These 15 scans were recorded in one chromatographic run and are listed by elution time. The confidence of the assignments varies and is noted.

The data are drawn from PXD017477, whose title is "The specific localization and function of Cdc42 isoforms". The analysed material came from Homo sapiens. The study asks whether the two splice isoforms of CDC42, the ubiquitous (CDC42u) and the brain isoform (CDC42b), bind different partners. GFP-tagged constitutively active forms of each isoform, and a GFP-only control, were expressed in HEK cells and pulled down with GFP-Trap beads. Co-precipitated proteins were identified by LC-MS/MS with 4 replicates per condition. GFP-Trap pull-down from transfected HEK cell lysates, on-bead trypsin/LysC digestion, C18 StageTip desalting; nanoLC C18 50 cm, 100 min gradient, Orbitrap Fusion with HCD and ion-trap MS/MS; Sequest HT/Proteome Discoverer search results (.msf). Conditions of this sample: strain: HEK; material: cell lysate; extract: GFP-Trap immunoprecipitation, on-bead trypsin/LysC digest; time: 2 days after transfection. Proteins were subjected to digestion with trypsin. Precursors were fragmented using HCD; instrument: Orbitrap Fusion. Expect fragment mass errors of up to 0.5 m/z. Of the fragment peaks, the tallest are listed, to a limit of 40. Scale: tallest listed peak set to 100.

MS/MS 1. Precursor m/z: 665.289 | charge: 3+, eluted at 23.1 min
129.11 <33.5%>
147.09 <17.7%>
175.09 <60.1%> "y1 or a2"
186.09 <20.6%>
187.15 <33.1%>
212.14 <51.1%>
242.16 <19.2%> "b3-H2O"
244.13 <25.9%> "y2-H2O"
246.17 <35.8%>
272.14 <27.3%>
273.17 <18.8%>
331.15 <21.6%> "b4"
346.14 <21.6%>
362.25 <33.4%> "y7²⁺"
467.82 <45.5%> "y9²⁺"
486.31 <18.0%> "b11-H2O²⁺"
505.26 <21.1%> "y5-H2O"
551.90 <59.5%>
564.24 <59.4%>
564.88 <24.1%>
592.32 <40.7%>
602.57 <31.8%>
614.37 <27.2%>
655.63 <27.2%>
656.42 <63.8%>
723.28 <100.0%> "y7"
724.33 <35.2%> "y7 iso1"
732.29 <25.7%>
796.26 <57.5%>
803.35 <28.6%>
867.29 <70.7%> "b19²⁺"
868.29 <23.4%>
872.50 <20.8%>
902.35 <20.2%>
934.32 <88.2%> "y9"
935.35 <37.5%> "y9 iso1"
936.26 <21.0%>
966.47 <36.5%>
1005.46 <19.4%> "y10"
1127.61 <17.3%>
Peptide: DSGAASEQATAAPNPCSSSSR (confidence 90%)
Protein's organism: Homo sapiens | Observed mass: 1992.845 Da

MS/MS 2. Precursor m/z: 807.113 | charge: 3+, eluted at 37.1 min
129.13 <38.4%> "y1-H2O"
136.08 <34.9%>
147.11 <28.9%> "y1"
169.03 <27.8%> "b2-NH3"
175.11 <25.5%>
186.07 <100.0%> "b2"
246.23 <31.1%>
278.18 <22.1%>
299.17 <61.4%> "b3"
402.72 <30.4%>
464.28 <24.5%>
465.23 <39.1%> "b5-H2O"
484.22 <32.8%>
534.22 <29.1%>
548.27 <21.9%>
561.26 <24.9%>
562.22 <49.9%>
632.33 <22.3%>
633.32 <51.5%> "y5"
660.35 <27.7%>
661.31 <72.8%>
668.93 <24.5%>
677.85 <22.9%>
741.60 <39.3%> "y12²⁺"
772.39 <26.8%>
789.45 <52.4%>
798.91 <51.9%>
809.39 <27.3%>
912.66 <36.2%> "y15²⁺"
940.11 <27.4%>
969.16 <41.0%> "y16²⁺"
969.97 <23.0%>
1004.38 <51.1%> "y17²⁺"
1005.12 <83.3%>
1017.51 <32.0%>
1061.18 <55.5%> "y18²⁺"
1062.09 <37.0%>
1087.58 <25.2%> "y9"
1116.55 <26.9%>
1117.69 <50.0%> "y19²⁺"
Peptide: GQLLALTIQHEKPDLEEQKTK (confidence 90%)
PTMs: none | Formula: C106H179N29O35 | Theoretical neutral mass: 2418.3118 Da | Bond coverage: 9 of 20 | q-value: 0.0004 | Protein's organism: Homo sapiens | Observed mass: 2418.317 Da

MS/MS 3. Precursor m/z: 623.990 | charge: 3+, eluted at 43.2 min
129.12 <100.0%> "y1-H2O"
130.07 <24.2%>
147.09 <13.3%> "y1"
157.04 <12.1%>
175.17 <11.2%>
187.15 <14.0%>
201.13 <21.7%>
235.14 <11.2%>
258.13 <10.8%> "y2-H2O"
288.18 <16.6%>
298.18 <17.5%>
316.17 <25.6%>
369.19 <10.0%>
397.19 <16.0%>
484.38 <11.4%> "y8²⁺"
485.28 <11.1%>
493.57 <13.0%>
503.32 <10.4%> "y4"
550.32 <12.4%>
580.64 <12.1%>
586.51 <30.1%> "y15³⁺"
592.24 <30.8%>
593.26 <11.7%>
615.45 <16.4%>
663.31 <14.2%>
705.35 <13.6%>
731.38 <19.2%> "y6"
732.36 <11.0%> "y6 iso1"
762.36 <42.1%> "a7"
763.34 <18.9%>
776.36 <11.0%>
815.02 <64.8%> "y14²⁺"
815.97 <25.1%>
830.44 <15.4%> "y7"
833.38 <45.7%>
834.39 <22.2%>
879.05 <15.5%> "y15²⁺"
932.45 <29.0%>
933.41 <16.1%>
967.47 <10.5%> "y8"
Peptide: IKGCWDSIHVVEVQEK (confidence 90%)
Protein's organism: Homo sapiens | Observed mass: 1868.948 Da

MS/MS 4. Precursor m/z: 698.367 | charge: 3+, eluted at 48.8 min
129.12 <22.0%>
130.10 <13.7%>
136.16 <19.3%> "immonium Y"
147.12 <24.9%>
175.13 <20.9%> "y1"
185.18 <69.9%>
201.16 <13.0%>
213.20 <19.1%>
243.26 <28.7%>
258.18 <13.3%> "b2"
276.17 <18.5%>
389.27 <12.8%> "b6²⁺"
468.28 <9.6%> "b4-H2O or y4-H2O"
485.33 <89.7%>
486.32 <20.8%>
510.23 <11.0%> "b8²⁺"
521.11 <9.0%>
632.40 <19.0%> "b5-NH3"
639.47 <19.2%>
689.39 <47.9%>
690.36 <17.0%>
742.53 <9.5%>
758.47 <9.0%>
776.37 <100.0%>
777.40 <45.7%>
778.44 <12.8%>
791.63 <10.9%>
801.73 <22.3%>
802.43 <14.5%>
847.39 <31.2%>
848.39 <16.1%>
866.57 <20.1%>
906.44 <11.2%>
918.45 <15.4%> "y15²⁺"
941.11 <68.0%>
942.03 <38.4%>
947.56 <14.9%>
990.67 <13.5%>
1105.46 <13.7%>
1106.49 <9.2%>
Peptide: KEEVYKQLMSELETLPR (confidence 50%); else EANRLFAVNQKNM[Oxidation]TALEK (confidence 10%)
More than one sequence is compatible with the scan.
Observed mass: 2092.079 Da

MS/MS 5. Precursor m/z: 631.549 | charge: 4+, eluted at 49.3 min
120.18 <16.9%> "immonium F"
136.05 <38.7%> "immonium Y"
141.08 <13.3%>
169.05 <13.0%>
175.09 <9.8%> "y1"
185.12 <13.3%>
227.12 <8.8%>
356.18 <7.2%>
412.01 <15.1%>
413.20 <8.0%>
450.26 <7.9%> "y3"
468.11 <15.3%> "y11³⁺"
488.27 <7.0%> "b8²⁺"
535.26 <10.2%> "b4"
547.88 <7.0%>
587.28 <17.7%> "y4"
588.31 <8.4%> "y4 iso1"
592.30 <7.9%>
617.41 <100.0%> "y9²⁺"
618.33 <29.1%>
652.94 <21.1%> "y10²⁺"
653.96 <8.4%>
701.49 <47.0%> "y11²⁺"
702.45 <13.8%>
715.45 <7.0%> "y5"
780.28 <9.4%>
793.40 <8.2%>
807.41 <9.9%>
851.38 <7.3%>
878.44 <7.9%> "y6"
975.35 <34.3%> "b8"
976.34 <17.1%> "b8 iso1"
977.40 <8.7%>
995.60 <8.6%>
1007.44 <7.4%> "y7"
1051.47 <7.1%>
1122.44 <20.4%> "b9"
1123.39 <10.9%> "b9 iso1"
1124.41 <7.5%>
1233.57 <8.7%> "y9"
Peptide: YSFHPVEDFPAPEEYKHFQR (confidence 99%)
PTMs: none | Formula: C119H159N29O33 | Theoretical neutral mass: 2522.1655 Da | Bond coverage: 11 of 19 | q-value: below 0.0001 | Protein's organism: Homo sapiens | Observed mass: 2522.167 Da

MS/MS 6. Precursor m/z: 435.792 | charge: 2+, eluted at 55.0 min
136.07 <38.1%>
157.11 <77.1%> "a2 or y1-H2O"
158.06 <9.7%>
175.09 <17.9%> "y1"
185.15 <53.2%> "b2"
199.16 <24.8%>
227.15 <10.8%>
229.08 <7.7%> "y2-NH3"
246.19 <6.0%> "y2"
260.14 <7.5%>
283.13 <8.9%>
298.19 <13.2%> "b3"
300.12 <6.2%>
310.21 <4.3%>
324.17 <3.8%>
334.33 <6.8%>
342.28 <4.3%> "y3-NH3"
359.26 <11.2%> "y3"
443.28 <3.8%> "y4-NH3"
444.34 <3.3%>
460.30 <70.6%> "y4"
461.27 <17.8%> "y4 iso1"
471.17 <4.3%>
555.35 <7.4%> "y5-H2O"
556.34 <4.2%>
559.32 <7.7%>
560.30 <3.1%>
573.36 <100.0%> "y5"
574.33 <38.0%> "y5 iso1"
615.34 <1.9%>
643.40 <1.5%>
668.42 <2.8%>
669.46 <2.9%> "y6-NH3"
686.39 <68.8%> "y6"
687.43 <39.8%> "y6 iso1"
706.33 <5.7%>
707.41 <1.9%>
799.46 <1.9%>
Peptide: ALILTLAR (confidence 99%)
PTMs: none | Formula: C40H75N11O10 | Theoretical neutral mass: 869.5698 Da | Bond coverage: 6 of 7 | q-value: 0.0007 | Protein's organism: Homo sapiens | Observed mass: 869.569 Da

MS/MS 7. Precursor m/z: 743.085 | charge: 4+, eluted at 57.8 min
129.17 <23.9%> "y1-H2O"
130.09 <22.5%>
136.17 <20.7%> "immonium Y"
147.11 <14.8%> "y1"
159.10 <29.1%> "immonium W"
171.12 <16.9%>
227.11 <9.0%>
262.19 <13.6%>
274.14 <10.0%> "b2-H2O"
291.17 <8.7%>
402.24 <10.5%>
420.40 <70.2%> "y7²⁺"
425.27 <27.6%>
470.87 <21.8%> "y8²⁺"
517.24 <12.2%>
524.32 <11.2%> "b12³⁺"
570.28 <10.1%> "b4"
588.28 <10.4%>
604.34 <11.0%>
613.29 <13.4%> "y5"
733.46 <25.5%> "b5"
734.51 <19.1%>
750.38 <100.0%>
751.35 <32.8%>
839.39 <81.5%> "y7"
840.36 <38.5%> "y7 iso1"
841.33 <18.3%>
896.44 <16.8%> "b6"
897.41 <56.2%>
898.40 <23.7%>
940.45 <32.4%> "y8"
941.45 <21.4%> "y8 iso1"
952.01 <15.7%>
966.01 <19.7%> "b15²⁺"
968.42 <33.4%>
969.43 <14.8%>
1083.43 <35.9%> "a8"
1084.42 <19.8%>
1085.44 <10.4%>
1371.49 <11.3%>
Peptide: KYDYYYNTDSKESSWVTPESCLYK (confidence 90%)
Protein's organism: Homo sapiens | Observed mass: 2968.311 Da

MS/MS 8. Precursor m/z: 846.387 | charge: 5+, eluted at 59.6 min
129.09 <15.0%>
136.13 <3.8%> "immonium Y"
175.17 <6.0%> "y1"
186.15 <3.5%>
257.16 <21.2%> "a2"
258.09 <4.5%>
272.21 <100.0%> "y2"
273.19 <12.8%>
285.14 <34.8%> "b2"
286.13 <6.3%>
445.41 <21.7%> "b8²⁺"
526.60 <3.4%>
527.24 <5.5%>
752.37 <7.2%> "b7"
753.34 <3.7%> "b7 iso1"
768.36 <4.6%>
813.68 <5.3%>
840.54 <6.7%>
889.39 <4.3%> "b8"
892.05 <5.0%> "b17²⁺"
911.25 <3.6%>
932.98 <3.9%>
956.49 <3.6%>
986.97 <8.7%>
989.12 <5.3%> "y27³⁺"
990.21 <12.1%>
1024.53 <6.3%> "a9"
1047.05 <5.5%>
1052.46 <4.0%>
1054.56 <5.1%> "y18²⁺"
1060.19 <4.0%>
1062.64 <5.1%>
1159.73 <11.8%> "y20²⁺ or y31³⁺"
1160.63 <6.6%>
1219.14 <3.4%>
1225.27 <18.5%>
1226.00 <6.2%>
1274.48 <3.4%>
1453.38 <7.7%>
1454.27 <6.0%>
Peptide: HFPEAGIHYPDSTTGDGKPLATDYNGNCSLEKFYDDPR (confidence 90%)
Protein's organism: Homo sapiens | Observed mass: 4226.899 Da

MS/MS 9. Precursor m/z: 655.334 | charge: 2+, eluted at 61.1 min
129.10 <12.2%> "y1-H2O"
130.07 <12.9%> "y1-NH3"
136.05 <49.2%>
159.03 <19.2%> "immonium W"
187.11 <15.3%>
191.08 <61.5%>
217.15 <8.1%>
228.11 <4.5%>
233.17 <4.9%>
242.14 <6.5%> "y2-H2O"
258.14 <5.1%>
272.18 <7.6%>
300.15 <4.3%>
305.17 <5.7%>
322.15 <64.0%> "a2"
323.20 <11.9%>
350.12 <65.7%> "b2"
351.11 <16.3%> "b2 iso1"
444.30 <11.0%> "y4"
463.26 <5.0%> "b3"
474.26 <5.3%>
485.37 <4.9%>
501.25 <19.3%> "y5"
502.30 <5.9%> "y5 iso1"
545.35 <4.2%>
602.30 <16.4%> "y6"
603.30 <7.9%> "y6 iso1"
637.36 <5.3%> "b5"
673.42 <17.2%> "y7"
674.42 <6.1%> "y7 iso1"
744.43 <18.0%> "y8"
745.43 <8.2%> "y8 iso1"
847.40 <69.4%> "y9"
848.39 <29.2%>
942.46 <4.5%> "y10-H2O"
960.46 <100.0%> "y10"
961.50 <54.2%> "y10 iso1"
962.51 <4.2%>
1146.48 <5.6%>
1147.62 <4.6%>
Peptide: YWLCAATGPSIK (confidence 90%)
Protein's organism: Homo sapiens | Observed mass: 1308.653 Da

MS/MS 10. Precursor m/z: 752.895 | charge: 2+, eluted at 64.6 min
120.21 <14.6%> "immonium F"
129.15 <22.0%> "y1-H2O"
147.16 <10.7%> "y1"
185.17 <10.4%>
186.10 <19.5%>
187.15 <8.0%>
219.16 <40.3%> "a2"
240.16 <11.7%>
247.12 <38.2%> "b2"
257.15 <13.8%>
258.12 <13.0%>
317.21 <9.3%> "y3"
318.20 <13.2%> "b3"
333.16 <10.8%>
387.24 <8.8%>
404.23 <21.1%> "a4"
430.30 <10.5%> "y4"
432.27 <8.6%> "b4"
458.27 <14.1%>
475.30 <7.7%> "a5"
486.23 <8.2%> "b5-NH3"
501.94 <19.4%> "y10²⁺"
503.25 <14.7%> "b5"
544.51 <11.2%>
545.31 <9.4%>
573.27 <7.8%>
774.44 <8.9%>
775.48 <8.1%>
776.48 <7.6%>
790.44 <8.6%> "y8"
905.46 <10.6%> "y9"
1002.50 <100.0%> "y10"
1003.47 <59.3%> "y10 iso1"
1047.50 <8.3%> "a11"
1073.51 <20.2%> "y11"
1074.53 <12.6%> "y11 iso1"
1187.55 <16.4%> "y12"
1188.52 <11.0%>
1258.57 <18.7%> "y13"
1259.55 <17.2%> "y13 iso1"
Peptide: VFANAPDSACVIGLK (confidence 90%)
Protein's organism: Homo sapiens | Observed mass: 1503.775 Da

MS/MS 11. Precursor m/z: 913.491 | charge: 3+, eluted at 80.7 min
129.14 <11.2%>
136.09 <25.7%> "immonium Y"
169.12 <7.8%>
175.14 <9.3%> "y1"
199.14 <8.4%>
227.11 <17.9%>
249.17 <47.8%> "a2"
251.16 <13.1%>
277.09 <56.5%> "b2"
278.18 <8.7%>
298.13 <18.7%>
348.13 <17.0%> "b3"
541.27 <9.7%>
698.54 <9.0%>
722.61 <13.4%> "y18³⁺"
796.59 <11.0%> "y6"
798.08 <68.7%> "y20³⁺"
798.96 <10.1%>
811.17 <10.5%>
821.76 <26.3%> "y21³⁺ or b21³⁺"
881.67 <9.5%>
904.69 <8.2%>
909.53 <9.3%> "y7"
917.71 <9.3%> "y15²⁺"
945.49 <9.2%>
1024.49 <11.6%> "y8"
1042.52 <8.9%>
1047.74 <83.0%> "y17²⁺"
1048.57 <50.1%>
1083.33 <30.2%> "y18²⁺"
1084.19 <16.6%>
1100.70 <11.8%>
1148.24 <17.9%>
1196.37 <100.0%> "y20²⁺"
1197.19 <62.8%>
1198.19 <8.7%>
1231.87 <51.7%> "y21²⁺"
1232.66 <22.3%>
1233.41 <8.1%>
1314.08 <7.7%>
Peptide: IYAPEAPYTSHDKLKDIFLFITR (confidence 90%)
PTMs: none | Formula: C130H196N30O35 | Theoretical neutral mass: 2737.4479 Da | Bond coverage: 9 of 22 | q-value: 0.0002 | Protein's organism: Homo sapiens | Observed mass: 2737.451 Da

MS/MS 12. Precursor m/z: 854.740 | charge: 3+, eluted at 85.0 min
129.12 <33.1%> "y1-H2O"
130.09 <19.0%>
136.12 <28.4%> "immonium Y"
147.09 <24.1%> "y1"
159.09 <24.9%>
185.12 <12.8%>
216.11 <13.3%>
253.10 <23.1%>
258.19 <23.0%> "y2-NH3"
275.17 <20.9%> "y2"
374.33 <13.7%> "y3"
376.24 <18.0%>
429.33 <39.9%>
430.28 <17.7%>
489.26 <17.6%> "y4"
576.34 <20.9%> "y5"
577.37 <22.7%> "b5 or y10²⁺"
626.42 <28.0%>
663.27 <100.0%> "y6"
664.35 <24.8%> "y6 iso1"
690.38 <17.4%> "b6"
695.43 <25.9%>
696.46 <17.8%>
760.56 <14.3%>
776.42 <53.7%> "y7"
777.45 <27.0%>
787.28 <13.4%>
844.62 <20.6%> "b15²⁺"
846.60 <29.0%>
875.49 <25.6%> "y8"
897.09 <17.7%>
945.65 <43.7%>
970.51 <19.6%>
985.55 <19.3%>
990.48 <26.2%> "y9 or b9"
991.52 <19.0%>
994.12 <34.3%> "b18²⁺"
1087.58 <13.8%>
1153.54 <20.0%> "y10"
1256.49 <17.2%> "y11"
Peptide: FTSQLLDQGTSQCYDVLSSDVQK (confidence 90%)
Protein's organism: Homo sapiens | Observed mass: 2561.198 Da

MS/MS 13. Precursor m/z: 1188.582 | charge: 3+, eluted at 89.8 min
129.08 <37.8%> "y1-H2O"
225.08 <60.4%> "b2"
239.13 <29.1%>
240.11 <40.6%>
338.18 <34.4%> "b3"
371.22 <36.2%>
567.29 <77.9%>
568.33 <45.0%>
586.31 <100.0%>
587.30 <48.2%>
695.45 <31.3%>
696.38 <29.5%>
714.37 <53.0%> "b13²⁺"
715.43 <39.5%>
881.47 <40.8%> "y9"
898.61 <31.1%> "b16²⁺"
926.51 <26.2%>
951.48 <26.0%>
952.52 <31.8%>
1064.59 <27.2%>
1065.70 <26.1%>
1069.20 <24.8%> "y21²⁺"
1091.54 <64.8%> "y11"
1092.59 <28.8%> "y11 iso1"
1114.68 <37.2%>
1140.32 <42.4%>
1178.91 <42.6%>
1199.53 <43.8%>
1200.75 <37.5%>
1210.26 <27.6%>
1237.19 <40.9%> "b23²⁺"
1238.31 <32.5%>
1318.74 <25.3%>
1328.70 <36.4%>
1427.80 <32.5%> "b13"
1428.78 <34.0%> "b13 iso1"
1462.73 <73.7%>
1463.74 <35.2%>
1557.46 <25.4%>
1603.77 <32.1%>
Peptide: SHLNFSMLESPALHCQPSTSSAFPIGSSGFSLVK (confidence 60%)
Observed mass: 3562.724 Da

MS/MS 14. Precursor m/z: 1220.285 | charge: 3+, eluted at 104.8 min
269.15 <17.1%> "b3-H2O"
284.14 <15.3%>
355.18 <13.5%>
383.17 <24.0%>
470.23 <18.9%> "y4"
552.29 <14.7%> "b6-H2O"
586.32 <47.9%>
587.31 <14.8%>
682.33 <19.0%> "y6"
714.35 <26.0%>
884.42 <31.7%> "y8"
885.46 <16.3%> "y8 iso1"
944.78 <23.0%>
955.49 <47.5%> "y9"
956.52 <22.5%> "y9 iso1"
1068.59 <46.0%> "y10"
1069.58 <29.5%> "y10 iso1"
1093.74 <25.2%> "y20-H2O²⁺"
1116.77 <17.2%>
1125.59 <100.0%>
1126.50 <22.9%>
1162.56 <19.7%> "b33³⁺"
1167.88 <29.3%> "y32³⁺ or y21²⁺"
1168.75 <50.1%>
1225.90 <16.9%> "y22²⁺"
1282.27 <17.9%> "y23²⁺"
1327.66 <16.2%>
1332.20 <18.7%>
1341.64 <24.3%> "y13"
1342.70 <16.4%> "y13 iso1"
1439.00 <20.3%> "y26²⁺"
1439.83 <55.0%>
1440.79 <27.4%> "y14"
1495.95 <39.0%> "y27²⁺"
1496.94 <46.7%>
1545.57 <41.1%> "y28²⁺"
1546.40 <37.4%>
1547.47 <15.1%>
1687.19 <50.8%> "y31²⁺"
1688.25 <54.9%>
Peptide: ASQPSVVISQVIDMRDEEFSVSSVLASDVIHASR (confidence 90%)
PTMs: none | Formula: C156H256N44O55S | Theoretical neutral mass: 3657.8308 Da | Bond coverage: 14 of 33 | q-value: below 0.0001 | Protein's organism: Homo sapiens | Observed mass: 3657.833 Da

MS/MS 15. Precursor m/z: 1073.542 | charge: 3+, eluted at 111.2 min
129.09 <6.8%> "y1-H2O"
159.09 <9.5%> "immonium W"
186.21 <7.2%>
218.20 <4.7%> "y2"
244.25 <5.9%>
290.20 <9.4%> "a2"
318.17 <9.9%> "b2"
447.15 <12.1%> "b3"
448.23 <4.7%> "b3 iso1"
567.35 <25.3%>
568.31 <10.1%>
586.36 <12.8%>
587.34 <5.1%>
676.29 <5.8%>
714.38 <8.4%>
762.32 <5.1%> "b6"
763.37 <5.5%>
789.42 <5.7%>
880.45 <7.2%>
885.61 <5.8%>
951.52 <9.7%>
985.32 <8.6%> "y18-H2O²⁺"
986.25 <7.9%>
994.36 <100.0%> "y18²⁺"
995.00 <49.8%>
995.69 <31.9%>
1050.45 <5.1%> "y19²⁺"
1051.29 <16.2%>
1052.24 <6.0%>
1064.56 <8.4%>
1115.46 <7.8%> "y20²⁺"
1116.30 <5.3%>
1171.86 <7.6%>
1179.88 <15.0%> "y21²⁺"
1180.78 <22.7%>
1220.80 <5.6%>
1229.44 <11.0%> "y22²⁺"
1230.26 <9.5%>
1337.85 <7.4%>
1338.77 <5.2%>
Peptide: WMEVCLVEELPPTTELEEGLRNGVYLAK (confidence 90%)
Protein's organism: Homo sapiens | Observed mass: 3217.604 Da